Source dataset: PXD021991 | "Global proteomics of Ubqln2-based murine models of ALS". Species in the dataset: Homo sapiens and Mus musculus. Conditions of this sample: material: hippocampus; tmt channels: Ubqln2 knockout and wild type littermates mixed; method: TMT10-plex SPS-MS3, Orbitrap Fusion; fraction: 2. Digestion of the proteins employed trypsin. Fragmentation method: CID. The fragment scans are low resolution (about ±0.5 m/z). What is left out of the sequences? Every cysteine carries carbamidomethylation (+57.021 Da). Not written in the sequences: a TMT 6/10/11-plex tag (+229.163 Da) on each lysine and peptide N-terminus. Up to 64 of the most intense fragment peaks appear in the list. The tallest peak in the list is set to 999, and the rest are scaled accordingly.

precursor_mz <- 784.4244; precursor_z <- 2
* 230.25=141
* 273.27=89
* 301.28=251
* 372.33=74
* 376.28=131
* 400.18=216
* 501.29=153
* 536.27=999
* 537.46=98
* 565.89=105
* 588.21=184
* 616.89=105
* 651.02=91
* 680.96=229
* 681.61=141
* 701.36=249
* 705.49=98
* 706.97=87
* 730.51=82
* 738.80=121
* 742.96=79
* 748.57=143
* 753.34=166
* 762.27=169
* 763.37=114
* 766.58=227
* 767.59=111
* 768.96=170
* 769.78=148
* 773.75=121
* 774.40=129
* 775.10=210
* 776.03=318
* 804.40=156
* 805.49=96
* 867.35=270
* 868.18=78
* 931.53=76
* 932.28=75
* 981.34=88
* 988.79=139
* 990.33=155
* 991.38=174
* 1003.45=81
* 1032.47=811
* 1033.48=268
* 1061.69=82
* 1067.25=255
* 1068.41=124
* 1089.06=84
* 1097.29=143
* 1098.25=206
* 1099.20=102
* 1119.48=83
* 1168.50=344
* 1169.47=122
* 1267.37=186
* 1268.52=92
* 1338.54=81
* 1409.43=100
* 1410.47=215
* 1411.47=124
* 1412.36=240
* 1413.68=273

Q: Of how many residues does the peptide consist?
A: 10 residues.

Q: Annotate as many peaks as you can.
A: 376.28 y(1) +K, 536.27 y(2) +C, 867.35 y(5) +SED, 1168.50 y(8) +TSL, 301.28 b(1) +A, 400.18 b(2) +V, 501.29 b(3) +T, 588.21 b(4) +S, 701.36 b(5) +L, 1032.47 b(8) +SED, 762.27 y(4)-18, 273.27 a(1), 372.33 a(2), 537.46 y(2) isotope, 868.18 y(5) isotope, 1033.48 b(8) isotope, 1169.47 y(8) isotope

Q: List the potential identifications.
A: AVTSLSEDCK
Certainty: 0.99

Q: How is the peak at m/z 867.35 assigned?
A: mz=867.35; ion=y(5); description=the last 5 residues (SEDCK), charge 1+

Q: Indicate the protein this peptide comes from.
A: Protein-tyrosine kinase 2-beta (Ptk2b, Q9QVP9, Mus musculus), residues 964 to 973.